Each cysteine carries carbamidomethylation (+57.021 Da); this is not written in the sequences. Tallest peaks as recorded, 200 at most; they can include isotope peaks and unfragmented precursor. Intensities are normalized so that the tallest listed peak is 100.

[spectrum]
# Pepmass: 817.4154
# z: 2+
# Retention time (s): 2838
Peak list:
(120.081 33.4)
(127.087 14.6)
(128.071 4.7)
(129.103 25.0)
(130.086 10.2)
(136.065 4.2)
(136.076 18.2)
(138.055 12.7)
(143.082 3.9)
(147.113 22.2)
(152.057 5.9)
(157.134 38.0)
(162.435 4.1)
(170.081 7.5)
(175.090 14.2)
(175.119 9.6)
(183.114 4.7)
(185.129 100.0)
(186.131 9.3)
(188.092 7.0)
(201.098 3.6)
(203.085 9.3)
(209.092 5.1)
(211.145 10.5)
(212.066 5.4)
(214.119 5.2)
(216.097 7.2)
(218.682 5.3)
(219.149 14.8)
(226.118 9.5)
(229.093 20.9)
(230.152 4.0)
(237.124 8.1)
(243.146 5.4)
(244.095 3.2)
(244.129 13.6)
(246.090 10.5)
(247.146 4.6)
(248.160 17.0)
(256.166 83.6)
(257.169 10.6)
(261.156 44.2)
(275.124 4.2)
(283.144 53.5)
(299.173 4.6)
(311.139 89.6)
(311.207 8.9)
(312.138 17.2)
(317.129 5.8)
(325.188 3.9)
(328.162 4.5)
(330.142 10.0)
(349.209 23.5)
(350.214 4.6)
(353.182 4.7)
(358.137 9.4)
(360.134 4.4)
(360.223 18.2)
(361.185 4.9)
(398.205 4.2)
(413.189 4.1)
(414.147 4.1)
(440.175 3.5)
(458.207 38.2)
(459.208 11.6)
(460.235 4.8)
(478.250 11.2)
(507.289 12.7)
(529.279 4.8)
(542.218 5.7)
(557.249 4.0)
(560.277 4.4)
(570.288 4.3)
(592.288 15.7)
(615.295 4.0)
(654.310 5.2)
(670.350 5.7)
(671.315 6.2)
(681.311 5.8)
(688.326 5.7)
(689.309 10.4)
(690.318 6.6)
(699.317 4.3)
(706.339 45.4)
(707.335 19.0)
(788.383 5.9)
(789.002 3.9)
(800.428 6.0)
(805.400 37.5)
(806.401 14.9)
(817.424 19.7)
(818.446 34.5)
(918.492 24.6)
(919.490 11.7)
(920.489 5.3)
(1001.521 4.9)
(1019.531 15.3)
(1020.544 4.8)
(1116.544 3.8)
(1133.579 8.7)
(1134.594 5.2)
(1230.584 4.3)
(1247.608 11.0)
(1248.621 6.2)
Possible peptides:
1. LAAMNNTLVNNETTK 99%
Elemental formula: C67H116N20O25S; Precursor mass error: +1.3 ppm; Matched intensity: 52%; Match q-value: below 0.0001; Protein: Exported protein (PMI1297, B4EVY8); Protein's organism: Proteus mirabilis; Precursor neutral mass: 1632.816 Da; Order taken from the database: L1-A2
Explained peaks:
* 147.11 = y1 +K
* 248.16 = y2 +T
* 349.21 = y3 +T
* 478.25 = y4 +E
* 592.29 = y5 +N
* 706.34 = y6 +N
* 805.40 = y7 +V
* 918.49 = y8 +L
* 1019.53 = y9 +T
* 1133.58 = y10 +N
* 1247.61 = y11 +N
* 185.13 = b2 +LA
* 256.17 = b3 +A
* 615.30 = b6 +MNN
* 129.10 = y1-H2O
* 130.09 = y1-NH3
* 230.15 = y2-H2O
* 460.24 = y4-H2O
* 688.33 = y6-H2O
* 689.31 = y6-NH3
* 788.38 = y7-NH3
* 1001.52 = y9-H2O
* 1116.54 = y10-NH3
* 1230.58 = y11-NH3
* 681.31 = y12-NH3^2
* 699.32 = b7-NH3
* 157.13 = a2
* 143.08 = int. AA
* 175.09 = int. AM-CO
* 201.10 = int. NN-CO
* 203.09 = int. AM
* 214.12 = int. VN
* 216.10 = int. NT
* 229.09 = int. NN
* 244.10 = int. NE
* 246.09 = int. MN
* 317.13 = int. AMN
* 328.16 = int. VNN
* 330.14 = int. NNT
* 358.14 = int. NNE
* 360.13 = int. MNN
* 186.13 = b2 iso1
* 257.17 = b3 iso1
* 350.21 = y3 iso1
* 690.32 = y6-NH3 iso1
* 806.40 = y7 iso1
* 919.49 = y8 iso1
* 920.49 = y8 iso2
* 1248.62 = y11 iso1

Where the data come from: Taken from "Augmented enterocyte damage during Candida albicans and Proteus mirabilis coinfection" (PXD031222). The study's record names Candida albicans and Proteus mirabilis HI4320. Protease for the digest: trypsin. Tandem mass spectra were obtained on Q Exactive HF.